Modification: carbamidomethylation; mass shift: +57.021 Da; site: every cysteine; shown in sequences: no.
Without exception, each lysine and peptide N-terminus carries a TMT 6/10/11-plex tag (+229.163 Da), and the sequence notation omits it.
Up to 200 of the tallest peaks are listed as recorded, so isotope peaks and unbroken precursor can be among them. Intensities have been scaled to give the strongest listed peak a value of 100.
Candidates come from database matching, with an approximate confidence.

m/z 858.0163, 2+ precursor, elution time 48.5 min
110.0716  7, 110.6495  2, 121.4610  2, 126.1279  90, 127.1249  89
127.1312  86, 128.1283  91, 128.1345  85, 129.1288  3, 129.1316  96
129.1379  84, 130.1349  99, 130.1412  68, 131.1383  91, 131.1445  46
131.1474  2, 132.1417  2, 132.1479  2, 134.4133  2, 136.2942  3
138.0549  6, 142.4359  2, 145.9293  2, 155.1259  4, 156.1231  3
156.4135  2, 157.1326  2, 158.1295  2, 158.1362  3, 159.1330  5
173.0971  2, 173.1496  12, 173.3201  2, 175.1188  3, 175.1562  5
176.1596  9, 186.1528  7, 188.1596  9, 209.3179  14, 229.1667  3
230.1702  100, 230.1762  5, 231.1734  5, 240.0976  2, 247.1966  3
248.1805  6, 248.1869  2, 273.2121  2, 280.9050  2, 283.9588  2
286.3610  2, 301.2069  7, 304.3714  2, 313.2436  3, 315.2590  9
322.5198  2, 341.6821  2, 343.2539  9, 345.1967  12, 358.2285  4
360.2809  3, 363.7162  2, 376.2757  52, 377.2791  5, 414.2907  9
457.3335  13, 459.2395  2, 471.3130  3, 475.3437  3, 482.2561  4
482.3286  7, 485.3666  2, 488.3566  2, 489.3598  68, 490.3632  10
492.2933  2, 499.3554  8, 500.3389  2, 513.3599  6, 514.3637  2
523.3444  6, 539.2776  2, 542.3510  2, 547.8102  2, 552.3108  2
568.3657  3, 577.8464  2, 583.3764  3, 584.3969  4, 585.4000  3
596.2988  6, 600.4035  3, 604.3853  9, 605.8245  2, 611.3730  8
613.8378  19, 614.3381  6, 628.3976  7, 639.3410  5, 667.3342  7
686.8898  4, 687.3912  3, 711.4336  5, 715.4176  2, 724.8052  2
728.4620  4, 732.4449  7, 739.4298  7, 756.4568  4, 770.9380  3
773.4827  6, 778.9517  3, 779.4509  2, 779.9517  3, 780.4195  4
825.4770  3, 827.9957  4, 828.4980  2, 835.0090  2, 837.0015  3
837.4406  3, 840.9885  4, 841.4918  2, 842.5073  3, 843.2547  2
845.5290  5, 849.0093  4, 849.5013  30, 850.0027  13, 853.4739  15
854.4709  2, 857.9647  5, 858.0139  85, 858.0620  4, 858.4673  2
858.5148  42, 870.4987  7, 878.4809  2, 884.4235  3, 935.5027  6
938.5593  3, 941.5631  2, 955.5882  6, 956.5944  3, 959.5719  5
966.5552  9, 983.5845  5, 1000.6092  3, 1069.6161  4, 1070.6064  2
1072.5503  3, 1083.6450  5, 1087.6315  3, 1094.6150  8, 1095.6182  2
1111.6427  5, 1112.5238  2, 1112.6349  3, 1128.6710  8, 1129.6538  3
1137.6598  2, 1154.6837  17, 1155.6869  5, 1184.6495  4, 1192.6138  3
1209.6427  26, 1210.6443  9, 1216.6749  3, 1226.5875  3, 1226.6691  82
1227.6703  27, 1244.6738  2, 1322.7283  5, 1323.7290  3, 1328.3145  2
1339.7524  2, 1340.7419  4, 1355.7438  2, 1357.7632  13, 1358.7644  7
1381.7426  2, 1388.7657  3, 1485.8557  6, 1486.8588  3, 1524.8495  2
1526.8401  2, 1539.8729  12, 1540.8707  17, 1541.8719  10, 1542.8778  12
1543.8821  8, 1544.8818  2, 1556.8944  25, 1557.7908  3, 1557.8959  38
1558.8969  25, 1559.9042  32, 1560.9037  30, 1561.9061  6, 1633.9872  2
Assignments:
m/z 376.2757: y1 +K
m/z 489.3598: y2 +I
m/z 604.3853: y3 +D
m/z 732.4449: y4 +Q
m/z 845.5290: y5 +L
m/z 959.5719: y6 +N
m/z 1087.6315: y7 +Q
m/z 1216.6749: y8 +E
m/z 686.8898: y9 2+ +R
m/z 343.2539: b1 +I
m/z 499.3554: b2 +R
m/z 628.3976: b3 +E
m/z 756.4568: b4 +Q
m/z 870.4987: b5 +N
m/z 983.5845: b6 +L
m/z 492.2933: b6 2+
m/z 1111.6427: b7 +Q
m/z 1226.6691: b8 +D
m/z 613.8378: b8 2+
m/z 1339.7524: b9 +I
m/z 715.4176: y4-NH3
m/z 941.5631: y6-H2O
m/z 1069.6161: y7-H2O
m/z 1070.6064: y7-NH3
m/z 1355.7438: y9-NH3
m/z 482.3286: b2-NH3
m/z 611.3730: b3-NH3
m/z 739.4298: b4-NH3
m/z 853.4739: b5-NH3
m/z 966.5552: b6-NH3
m/z 1094.6150: b7-NH3
m/z 547.8102: b7-NH3 2+
m/z 1209.6427: b8-NH3
m/z 1322.7283: b9-NH3
m/z 315.2590: a1
m/z 600.4035: a3
m/z 728.4620: a4
m/z 842.5073: a5
m/z 955.5882: a6
m/z 1083.6450: a7
m/z 849.0093: parent-H2O 2+
m/z 849.5013: parent-NH3 2+
m/z 858.0139: parent 2+
m/z 230.1702: intact tag
m/z 126.1279: reporter ion
m/z 127.1249: reporter ion
m/z 127.1312: reporter ion
m/z 128.1283: reporter ion
m/z 128.1345: reporter ion
m/z 129.1288: reporter ion
m/z 129.1316: reporter ion
m/z 129.1379: reporter ion
m/z 130.1349: reporter ion
m/z 130.1412: reporter ion
m/z 131.1383: reporter ion
m/z 131.1445: reporter ion
m/z 131.1474: reporter ion
m/z 132.1417: reporter ion M+1
m/z 132.1479: reporter ion M+1
m/z 231.1734: intact tag M+1
m/z 377.2791: y1 M+1
m/z 490.3632: y2 M+1
m/z 614.3381: b8 2+ M+1
m/z 687.3912: y9 2+ M+1
m/z 850.0027: parent-NH3 2+ M+1
m/z 854.4709: b5-NH3 M+1
m/z 858.5148: parent 2+ M+1
m/z 956.5944: a6 M+1
m/z 1095.6182: b7-NH3 M+1
m/z 1210.6443: b8-NH3 M+1
m/z 1227.6703: b8 M+1
m/z 1323.7290: b9-NH3 M+1
Suggested sequence: IREQNLQDIK 99%
Modified residues: only the fixed ones
Monoisotopic mass: 1714.0143 Da
Precursor mass error: +2.2 ppm
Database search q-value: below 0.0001
Observed mass: 1714.018 Da
Residues the ladder does not order: none

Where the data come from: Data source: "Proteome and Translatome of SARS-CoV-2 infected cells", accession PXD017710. Sample from Homo sapiens. Sample details: run type: fraction series; material: cells; fraction: 4. Digestion of the proteins employed trypsin. Note that the data were acquired on Q Exactive HF with HCD fragmentation.